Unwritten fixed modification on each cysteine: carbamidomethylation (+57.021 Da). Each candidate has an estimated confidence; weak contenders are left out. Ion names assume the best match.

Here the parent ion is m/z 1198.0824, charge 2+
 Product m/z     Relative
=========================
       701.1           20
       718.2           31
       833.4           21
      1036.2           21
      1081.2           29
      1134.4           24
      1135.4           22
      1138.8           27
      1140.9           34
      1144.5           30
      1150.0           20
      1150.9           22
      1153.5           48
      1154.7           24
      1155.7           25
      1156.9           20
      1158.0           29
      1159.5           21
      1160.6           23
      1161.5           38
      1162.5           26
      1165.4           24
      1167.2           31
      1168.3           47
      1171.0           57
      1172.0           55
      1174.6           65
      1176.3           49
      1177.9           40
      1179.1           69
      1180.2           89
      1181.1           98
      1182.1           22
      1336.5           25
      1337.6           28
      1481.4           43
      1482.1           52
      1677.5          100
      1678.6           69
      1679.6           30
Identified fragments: y(7)+ 833.4; y(12)+ 1336.5; y(15)+ 1677.5; y(20)++ 1140.9; b(6)+ 718.2; y(15)+ isotope 1678.6
Peptide: DVFNELPDEFGAEVNQLMSIK
Confidence: speculative
Lower-ranked matches: DVFNELPDEFGAEVNQLMSLK - speculative

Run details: The enzyme used for digestion was trypsin. Fragmentation: CID. MS2 resolution: low (0.5 m/z tolerance).